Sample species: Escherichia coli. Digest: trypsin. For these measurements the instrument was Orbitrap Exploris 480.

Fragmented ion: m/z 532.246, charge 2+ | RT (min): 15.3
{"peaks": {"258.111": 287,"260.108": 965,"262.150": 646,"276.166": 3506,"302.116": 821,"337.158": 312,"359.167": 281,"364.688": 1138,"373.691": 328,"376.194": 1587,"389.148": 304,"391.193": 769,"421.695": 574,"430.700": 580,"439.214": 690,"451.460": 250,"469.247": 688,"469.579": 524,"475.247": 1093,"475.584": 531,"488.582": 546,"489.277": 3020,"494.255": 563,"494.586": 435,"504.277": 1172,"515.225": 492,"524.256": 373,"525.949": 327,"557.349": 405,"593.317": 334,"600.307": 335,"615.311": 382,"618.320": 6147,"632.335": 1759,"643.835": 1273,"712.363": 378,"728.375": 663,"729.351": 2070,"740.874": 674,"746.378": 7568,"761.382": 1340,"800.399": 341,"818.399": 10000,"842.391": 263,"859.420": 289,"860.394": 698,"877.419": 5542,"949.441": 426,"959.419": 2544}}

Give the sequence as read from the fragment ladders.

For the precursor at m/z 532.246 in charge state 2+, the neutral mass is 1062.477 Da.

From a start of water plus a proton (19.018), the y ions read from the C-terminal end:
y2 276.166: +257.148 = perhaps E + K, or R + T (order unknown)
y3 391.193: +115.027 = D
y4 504.277: +113.084 = L/I
y5 632.335: +128.058 = Q
y6 761.382: +129.047 = E
y7 818.399: +57.017 = G
y8 949.441: +131.042 = M
From: last y ion; to: whole peptide (MH+); difference: 114.04 = N

The steps fix NMGEQLD<gap 257.148>, where a mass stands for residues that they leave open. L stands for leucine or isoleucine, which have the same mass.

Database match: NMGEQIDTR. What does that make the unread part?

257.148 = TR (calculated 257.149)
Calculated mass 1062.476 Da; observed 1062.477 Da.

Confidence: 99%
Peak annotations:
276.166 y2
391.193 y3
504.277 y4
615.311 y5-NH3
632.335 y5
761.382 y6
818.399 y7
949.441 y8